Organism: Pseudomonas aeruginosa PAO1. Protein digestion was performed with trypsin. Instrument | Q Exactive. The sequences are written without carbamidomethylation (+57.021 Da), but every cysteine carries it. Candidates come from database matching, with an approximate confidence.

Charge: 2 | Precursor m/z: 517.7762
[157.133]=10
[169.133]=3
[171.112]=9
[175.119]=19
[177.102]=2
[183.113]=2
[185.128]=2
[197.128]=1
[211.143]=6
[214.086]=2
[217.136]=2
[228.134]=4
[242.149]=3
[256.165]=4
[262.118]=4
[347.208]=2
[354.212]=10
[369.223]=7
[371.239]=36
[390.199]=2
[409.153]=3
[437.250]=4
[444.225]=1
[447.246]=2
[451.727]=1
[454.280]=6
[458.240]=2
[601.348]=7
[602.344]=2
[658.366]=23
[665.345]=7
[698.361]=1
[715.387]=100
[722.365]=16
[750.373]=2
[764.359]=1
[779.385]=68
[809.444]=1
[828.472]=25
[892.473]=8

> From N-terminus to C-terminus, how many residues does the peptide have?
Residue count: 10.

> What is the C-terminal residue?
Arginine, R.

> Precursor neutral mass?
1033.538 Da, found by subtracting 1.00728 from the m/z and multiplying the difference by 2.

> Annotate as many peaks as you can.
y1 +R = 175.119; y3 +PV = 371.239; y5 +FM(ox) = 665.345; y6 +G = 722.365; y7 +G = 779.385; y7^2 = 390.199; y8 +L = 892.473; b3 +AAL = 256.165; y3-NH3 = 354.212; y4-CH4SO = 454.280; y5-CH4SO = 601.348; y6-CH4SO = 658.366; y7-CH4SO = 715.387; y8-CH4SO = 828.472; internal AL-CO = 157.133; internal PV-CO = 169.133; internal LG = 171.112; internal AL = 185.128; internal PV = 197.128; internal LGG = 228.134; internal ALG = 242.149; internal GGF = 262.118; internal GGFM(ox) = 409.153

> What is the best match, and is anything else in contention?
AALGGFM(ox)PVR
Assignment confidence: 0.99

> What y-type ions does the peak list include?
y1, y3, y5, y6, y7 and y8.